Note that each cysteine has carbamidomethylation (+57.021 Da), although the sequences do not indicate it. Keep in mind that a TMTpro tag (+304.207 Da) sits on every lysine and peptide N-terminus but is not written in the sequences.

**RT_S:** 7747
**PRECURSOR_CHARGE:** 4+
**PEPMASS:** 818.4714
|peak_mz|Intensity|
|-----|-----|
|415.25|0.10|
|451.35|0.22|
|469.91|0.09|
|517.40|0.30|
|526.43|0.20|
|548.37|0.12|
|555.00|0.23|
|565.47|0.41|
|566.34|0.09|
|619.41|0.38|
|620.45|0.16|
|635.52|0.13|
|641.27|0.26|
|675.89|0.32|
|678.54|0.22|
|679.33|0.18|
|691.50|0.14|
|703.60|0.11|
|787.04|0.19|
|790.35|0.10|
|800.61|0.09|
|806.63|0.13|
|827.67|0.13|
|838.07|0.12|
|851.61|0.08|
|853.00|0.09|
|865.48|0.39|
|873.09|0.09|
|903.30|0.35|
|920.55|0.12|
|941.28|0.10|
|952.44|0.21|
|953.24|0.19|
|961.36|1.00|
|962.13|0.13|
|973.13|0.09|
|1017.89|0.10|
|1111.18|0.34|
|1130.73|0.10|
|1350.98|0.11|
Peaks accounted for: 451.35 (y1 +K), 565.47 (y2 +N), 678.54 (y3 +L), 961.36 (y11++), 641.27 (y11+++), 1017.89 (y12++ +L), 691.50 (b4), 851.61 (b5 +C), 469.91 (b6++ +S), 526.43 (b7++ +L), 555.00 (b8++ +G), 619.41 (b9++ +E), 675.89 (b10++ +L), 838.07 (b13++ +PNL), 548.37 (y2-NH3), 920.55 (b6-H2O), 566.34 (y2 isotope)
What it could be: {"TTIACSLGELPNLKEEDILNK": "90%"}
Modified residues: only the fixed ones
Theoretical neutral mass: 3269.8363 Da
Share of listed intensity explained: 52%
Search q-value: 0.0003
Organism: Homo sapiens

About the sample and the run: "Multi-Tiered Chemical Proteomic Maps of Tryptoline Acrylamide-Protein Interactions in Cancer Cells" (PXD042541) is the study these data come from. The sample was prepared from Homo sapiens. Cleaved with trypsin. Fragmented using CID. MS2 resolution: low (0.5 m/z tolerance).